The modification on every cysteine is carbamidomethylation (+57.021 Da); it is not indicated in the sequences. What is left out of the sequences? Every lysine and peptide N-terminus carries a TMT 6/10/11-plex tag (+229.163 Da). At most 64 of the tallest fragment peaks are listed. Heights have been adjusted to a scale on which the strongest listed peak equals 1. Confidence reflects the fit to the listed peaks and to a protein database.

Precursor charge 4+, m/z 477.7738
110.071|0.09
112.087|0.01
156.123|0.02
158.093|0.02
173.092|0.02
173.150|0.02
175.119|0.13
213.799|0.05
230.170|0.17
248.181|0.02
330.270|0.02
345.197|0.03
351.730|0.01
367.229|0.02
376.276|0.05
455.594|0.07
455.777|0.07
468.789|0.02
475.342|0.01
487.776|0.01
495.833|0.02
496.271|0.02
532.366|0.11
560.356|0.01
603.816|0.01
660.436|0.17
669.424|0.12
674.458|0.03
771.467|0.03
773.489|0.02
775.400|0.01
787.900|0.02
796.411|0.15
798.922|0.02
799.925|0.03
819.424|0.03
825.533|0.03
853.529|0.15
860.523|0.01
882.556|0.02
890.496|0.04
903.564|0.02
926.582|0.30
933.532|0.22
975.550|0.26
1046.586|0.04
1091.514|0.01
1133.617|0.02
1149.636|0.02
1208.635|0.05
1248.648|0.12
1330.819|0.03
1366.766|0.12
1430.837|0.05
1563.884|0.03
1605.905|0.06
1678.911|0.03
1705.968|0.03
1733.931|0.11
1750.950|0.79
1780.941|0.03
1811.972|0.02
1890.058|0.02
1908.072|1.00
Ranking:
1. DKASDASDKQR, 99%
Modified residues: only the fixed ones | Calculated monoisotopic mass: 1907.0681 Da | Error: -1.0 ppm | Explained intensity: 45% | Backbone bonds with an ion: 10 of 10 | Measured neutral mass: 1907.066 Da
Annotation:
110.071|0.09 = none
112.087|0.01 = Imm-R-NH3
156.123|0.02 = none
158.093|0.02 = y1-NH3
173.092|0.02 = none
173.150|0.02 = none
175.119|0.13 = y1
213.799|0.05 = none
230.170|0.17 = whole tag
248.181|0.02 = none
330.270|0.02 = none
345.197|0.03 = b1
351.730|0.01 = b2(2+)
367.229|0.02 = none
376.276|0.05 = none
455.594|0.07 = none
455.777|0.07 = none
468.789|0.02 = none
475.342|0.01 = none
487.776|0.01 = none
495.833|0.02 = none
496.271|0.02 = none
532.366|0.11 = none
560.356|0.01 = none
603.816|0.01 = y9(2+)
660.436|0.17 = y3
669.424|0.12 = none
674.458|0.03 = a2
771.467|0.03 = none
773.489|0.02 = b3
775.400|0.01 = none
787.900|0.02 = none
796.411|0.15 = none
798.922|0.02 = none
799.925|0.03 = none
819.424|0.03 = none
825.533|0.03 = none
853.529|0.15 = none
860.523|0.01 = b4
882.556|0.02 = none
890.496|0.04 = none
903.564|0.02 = none
926.582|0.30 = none
933.532|0.22 = y6
975.550|0.26 = b5
1046.586|0.04 = b6
1091.514|0.01 = none
1133.617|0.02 = b7
1149.636|0.02 = none
1208.635|0.05 = none
1248.648|0.12 = b8
1330.819|0.03 = none
1366.766|0.12 = none
1430.837|0.05 = none
1563.884|0.03 = y10
1605.905|0.06 = b9
1678.911|0.03 = none
1705.968|0.03 = none
1733.931|0.11 = none
1750.950|0.79 = none
1780.941|0.03 = none
1811.972|0.02 = none
1890.058|0.02 = none
1908.072|1.00 = p

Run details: Taxonomy: Homo sapiens. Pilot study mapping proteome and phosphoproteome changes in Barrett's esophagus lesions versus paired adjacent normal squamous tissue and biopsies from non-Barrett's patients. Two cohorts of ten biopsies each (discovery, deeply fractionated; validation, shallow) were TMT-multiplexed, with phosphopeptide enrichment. Sample details: material: esophageal biopsy; multiplexed: Barrett's esophagus, paired adjacent normal and non-Barrett's control biopsies. Proteins were digested with trypsin. Instrument of acquisition: Q Exactive HF-X. Where isotope peaks gave a fragment's charge, it was converted to its singly charged m/z.